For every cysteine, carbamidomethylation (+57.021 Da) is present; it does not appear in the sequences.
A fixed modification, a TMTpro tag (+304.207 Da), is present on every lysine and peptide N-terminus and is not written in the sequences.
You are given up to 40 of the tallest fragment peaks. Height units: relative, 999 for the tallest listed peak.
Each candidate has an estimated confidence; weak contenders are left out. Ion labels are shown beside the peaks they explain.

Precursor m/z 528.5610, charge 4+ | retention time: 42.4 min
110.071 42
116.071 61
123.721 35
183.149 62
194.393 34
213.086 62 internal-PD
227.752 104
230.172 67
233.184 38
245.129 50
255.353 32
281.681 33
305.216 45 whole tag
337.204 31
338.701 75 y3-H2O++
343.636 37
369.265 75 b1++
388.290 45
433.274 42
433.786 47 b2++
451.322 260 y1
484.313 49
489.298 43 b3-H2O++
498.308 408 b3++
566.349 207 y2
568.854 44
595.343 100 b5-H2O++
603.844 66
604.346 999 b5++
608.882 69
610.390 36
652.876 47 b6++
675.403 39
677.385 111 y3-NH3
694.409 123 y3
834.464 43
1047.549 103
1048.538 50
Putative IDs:
1. KEEPDPLQDK 0.99
Error: +2.7 ppm
Share of listed intensity explained: 68%
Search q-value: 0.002
Protein: Protein FAM210A (FAM210A, Q96ND0)
Precursor neutral mass: 2110.215 Da
Order not fixed by the main ion series: P4-D5

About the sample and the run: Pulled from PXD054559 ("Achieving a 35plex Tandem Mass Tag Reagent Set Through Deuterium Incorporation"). Source species: Homo sapiens. Conditions of this sample: material: cells. Peptides were produced with trypsin as the protease. Fragmentation was done with HCD.